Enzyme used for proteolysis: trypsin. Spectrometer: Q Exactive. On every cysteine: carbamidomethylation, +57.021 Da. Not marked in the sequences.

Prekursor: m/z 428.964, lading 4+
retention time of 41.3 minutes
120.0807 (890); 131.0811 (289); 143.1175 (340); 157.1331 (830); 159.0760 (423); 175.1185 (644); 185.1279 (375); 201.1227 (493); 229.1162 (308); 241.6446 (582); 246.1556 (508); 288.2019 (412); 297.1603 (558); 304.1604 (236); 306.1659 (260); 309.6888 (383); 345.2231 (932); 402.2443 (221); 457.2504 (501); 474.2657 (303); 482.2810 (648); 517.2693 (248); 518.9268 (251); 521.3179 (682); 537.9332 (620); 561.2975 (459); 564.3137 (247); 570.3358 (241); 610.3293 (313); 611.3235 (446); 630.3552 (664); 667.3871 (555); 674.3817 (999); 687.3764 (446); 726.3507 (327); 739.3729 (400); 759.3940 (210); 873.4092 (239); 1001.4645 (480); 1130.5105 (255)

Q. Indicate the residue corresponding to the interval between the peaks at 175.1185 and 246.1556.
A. With a residue mass of 71.0371, alanine (A) matches the gap of 71.0371.

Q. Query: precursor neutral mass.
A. 1711.827 Da, the result of (m/z minus 1.00728) times 4.

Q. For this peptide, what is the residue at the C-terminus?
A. Arginine, i.e. R.

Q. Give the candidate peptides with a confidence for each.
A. TGAIRPDEFDEHVAR
Est. probability: 99%
Not ruled out: none found

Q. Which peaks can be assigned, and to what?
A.
120.0807 immonium F
131.0811 a2
157.1331 internal AI-CO
159.0760 b2
175.1185 y1
185.1279 internal AI
241.6446 y4²⁺
246.1556 y2
297.1603 y5-H2O²⁺
306.1659 y5²⁺
345.2231 y3
482.2810 y4
518.9268 y13³⁺
537.9332 y14³⁺
611.3235 y5
726.3507 y6
Apparently also in the isolation window: GPRPLPPLGPQR (3+), giving y4 457.2504, b5 521.3179, y5 570.3358, y6 667.3871